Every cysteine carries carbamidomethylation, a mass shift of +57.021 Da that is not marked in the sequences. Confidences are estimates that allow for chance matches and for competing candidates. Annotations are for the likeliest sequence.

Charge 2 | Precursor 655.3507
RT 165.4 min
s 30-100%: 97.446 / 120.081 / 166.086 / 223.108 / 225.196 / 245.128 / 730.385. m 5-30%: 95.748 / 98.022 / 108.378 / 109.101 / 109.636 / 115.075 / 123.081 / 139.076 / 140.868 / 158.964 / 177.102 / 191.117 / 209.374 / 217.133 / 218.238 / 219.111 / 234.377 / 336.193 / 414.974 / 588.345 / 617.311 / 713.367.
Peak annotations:
| m/z | ion |
|---|---|
| 166.086 | y1 |
| 223.108 | y2 |
| 336.193 | y3 |
| 219.111 | b2 |
| 617.311 | b6 |
| 730.385 | b7 |
| 713.367 | b7-17 |
| 191.117 | a2 |
| 217.133 | int(PF-28) |
| 245.128 | int(PF) |
| 120.081 | imm(F) |
Peptide candidates:
- AFVGNQLPFIGF (secure)
Mass error: +0.1 ppm | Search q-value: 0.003 | Organism: Mus musculus | Neutral mass: 1308.687 Da | Peptide ends: one end was not made by the enzyme

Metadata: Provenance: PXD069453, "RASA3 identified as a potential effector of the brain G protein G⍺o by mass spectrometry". Source organism: Mus musculus. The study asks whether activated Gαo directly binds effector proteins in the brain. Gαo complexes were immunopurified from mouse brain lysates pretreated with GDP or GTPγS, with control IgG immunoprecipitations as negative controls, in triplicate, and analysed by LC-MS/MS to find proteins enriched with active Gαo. Recorded for this sample: material: whole brain lysate immunoprecipitate; treatment: anti-Gαo IP, GDP; dose: 100 µM nucleotide; extract: gel plug in-gel tryptic digest. Cleaved with trypsin. The instrument in this experiment was Q Exactive Plus; ions were fragmented by HCD.